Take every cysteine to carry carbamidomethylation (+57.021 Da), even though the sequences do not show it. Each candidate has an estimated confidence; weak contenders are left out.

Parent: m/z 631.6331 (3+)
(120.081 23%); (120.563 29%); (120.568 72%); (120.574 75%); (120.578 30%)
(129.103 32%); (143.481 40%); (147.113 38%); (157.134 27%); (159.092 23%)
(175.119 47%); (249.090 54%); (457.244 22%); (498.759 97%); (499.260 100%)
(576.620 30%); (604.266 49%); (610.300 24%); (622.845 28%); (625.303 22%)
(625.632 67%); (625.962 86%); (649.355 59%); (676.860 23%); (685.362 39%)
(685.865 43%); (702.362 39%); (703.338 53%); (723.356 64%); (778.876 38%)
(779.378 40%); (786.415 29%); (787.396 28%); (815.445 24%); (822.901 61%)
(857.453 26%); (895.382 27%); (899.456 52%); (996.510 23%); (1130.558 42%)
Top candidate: M(ox)TAQSQ(deam)VSWAHPEYIK
Confidence: 90%
Alternatives: none
Modified residues: oxidation on M1 and deamidation on Q6 | Monoisotopic mass: 1891.8774 Da | Intensity explained: 41% | Protein's organism: Caenorhabditis elegans | Precursor neutral mass: 1891.877 Da | Order not fixed by the main ion series: M1-T2, S5-V7, S8-W9, P12-I15
Ions assigned:
129.103	y1-H2O
147.113	y1
159.092	Imm-W
249.090	b2
610.300	prec-CH4SO+++
625.632	prec-H2O+++
625.962	prec-NH3+++
649.355	y5
723.356	y12++
778.876	y13-NH3++
779.378	y13-NH3++ iso1
786.415	y6
787.396	y13++
822.901	y14++
857.453	y7
1130.558	y9

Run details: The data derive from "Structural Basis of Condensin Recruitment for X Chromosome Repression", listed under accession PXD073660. The sample analysed here came from Caenorhabditis elegans. Sample details: treatment: BS3 cross-linking; dose: 0.5 mM BS3; extract: in-gel trypsin digest of cross-linked bands. Proteins were proteolysed with trypsin. Source instrument: Orbitrap Ascend.